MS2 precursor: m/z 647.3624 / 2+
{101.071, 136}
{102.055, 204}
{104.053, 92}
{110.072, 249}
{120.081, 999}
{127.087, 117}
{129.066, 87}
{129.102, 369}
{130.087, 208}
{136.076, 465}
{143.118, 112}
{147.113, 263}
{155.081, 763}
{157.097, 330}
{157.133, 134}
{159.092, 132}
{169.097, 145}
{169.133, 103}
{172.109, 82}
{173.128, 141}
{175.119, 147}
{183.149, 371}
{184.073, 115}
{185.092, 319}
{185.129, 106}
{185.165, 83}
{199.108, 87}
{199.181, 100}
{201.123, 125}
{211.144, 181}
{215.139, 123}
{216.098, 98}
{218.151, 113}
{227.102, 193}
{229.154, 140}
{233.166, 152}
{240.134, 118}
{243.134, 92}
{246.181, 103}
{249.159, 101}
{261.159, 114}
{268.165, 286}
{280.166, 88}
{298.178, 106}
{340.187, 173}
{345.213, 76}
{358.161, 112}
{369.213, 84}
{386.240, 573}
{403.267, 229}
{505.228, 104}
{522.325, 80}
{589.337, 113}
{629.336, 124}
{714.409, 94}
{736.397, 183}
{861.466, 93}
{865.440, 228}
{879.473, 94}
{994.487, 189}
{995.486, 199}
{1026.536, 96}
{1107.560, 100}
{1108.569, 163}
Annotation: 147.113 y1, 246.181 y2, 522.325 y4, 879.473 y7, 1026.536 y8, 155.081 b2, 268.165 b3, 129.102 y1-18, 130.087 y1-17, 229.154 y2-17, 861.466 y7-18, 127.087 a2, 358.161 internal-LED, 505.228 internal-FLED, 102.055 imm. E, 120.081 imm. F, 136.076 imm. Y
Likeliest peptide: PGIFLEDLYVK
Confidence: 0.99
PTMs: none; Molecular formula: C63H96N12O17; Monoisotopic mass: 1292.7016 Da; Precursor mass error: +6.6 ppm; Explained intensity: 38%; Cleavages seen: 6 of 10; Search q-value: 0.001; Organism: Neurospora crassa

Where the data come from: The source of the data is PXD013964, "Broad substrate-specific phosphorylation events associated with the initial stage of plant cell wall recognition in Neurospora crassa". The sample comes from Neurospora crassa. Sample details: strain: FGSC 2489; genotype: wild type; medium: Vogel's salts, pre-grown on 2% sucrose; treatment: glucomannodextrins; dose: 2 mM; time: 2 minute. Cleaved with trypsin. Instrument used: Q Exactive.